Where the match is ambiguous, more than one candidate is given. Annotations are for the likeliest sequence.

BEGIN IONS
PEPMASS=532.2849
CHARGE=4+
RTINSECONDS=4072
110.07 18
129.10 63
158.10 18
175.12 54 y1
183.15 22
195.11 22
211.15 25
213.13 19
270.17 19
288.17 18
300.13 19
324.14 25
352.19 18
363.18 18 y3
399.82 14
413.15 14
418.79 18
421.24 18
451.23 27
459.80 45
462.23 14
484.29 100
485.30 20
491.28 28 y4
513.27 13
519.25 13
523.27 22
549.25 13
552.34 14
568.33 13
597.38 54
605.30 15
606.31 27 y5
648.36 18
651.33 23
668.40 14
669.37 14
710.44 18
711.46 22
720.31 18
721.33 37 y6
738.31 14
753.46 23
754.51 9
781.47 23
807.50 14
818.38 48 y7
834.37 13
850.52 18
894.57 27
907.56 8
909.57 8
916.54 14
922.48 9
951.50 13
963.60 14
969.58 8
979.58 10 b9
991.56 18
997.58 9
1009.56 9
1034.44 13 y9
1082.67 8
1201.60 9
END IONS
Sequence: TPLLVRLDAISEPDDKGMR
Assignment confidence: 90%
Alternative assignments: none
Precursor error: -4.5 ppm
Intensity explained: 18%
Cleavages seen: 8 of 18
Residues whose order the peaks leave open: T1-A9, S11-E12, G17-M18

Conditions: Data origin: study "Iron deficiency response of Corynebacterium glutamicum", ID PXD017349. Organism: Corynebacterium glutamicum ATCC 13032. Experimental condition: strain: ATCC 13032; genotype: wild type; material: cells; medium: glucose minimal medium; time: late exponential phase; treatment: regular iron; dose: 36 µM iron. Proteins were proteolysed with trypsin. The instrument was TripleTOF 6600.